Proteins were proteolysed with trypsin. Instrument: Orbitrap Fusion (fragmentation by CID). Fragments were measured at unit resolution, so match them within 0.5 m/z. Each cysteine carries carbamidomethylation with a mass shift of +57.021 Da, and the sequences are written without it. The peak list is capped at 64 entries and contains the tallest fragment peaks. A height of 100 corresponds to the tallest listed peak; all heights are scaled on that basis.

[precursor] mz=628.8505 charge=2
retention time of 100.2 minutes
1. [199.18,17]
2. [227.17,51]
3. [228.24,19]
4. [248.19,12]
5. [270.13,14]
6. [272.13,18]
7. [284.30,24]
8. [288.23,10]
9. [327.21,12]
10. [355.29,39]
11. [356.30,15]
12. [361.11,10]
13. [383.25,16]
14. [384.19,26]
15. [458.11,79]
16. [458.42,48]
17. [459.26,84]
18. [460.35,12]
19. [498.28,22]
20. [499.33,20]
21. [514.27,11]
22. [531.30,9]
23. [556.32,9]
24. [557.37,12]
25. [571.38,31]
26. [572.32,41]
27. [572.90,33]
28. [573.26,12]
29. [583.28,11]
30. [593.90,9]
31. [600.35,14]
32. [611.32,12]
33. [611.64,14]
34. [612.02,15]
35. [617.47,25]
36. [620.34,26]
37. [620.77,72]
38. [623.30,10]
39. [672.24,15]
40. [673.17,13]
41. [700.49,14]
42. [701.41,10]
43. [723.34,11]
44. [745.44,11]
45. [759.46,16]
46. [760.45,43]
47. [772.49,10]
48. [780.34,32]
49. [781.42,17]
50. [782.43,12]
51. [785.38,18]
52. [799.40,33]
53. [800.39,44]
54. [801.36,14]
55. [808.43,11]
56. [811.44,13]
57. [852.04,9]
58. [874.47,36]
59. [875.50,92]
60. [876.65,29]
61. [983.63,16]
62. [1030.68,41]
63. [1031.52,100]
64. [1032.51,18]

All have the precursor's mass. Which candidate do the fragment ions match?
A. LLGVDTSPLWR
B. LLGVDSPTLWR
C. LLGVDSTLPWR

Answer C: LLGVDSTLPWR. How many b and y ions does each candidate match? 10 for A, 10 for B and 13 for C.

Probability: 0.99
Marked peaks: 361.11 y2, 458.11 y3, 571.38 y4, 672.24 y5, 759.46 y6, 874.47 y7, 1030.68 y9, 572.32 y10++, 227.17 b2, 284.30 b3, 383.25 b4, 498.28 b5, 799.40 b8, 199.18 a2, 355.29 a4